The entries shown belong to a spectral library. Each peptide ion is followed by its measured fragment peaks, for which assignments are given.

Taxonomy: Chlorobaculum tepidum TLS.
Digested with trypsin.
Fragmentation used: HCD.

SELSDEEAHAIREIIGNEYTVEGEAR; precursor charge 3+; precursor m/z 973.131
183.149	148	?
189.087	600	a2
211.145	92	?
217.082	999	b2
229.130	94	y2-NH3
245.077	88	internal DE
246.156	471	y2
273.119	145	?
275.772	94	?
312.155	103	b3-H2O
326.171	186	?
330.165	156	b3
406.489	104	?
422.243	103	?
432.220	276	y4
441.198	300	?
495.172	91	?
503.173	123	?
556.225	91	?
561.263	166	y5
597.187	103	?
602.276	134	?
616.256	97	?
650.241	157	?
660.331	220	y6
669.819	114	b12 2+
713.309	233	?
718.305	128	?
734.336	210	b13 2+
745.311	109	?
761.379	249	y7
763.326	110	?
763.974	96	?
776.876	167	?
815.356	101	?
832.383	212	?
847.414	102	b15 2+
847.506	102	?
853.369	135	?
860.376	366	?
868.929	149	?
924.441	382	y8
925.458	166	?
929.516	104	?
945.471	129	?
960.494	431	y17 2+
1003.102	147	?
1029.022	493	y18 2+
1032.741	105	?
1053.493	131	y9
1064.540	435	y19 2+
1129.062	244	y20 2+
1129.560	449	y20 2+ 13C
1138.494	100	?
1193.580	423	y21 2+
1224.552	450	y11
1251.099	288	y22 2+
1263.591	105	b23-NH3 2+
1294.615	507	y23 2+
1295.114	896	y23 2+ 13C
1337.636	224	y12
1342.627	114	?
1351.164	252	y24 2+
1580.763	136	b14
Confidence: 0.99